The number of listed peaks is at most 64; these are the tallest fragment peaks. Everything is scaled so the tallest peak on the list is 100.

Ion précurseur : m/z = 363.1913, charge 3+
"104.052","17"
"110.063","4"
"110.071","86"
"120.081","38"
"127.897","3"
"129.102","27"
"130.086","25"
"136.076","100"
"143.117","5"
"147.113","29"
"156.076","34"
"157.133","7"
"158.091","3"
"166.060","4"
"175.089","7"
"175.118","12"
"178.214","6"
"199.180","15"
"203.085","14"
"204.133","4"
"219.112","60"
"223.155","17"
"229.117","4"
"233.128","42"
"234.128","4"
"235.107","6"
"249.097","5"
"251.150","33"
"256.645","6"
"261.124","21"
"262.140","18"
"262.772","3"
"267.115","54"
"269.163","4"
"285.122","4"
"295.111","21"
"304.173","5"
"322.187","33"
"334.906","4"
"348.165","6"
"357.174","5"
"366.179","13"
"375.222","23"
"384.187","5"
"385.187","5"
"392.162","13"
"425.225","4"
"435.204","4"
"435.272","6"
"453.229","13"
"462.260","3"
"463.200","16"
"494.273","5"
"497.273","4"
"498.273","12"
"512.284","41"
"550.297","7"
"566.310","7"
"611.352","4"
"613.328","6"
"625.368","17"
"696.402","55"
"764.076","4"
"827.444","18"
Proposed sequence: PYMAIHLDK 99%
Mods: none | Elemental formula: C50H78N12O13S | Precursor mass error: -1.0 ppm | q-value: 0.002 | Observed mass: 1086.552 Da | Termini: one end was not made by the enzyme | Order taken from the database: P1-Y2
Interpreted peaks:
m/z 104.052: M immonium
m/z 110.071: H immonium
m/z 129.102: y1-H2O
m/z 130.086: y1-NH3
m/z 136.076: Y immonium
m/z 147.113: y1
m/z 175.089: int(MA-CO)
m/z 203.085: int(MA)
m/z 223.155: int(IH-CO)
m/z 229.117: int(LD)
m/z 233.128: a2
m/z 234.128: a2 iso1
m/z 251.150: int(IH)
m/z 256.645: y4++
m/z 261.124: b2
m/z 262.140: y2
m/z 267.115: int(YM-CO)
m/z 295.111: int(YM)
m/z 322.187: int(AIH)
m/z 348.165: b6-H2O++
m/z 357.174: b6++
m/z 366.179: int(HLD)
m/z 375.222: y3
m/z 392.162: b3
m/z 435.204: a4
m/z 435.272: int(AIHL)
m/z 453.229: int(MAIH)
m/z 463.200: b4
m/z 494.273: y4-H2O
m/z 512.284: y4
m/z 625.368: y5
m/z 696.402: y6
m/z 827.444: y7

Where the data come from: Conditions of this sample: run type: standard; material: synthetic tryptic peptide pool. Spectra were recorded on Orbitrap Fusion ETD using HCD fragmentation. Source: synthetic peptides.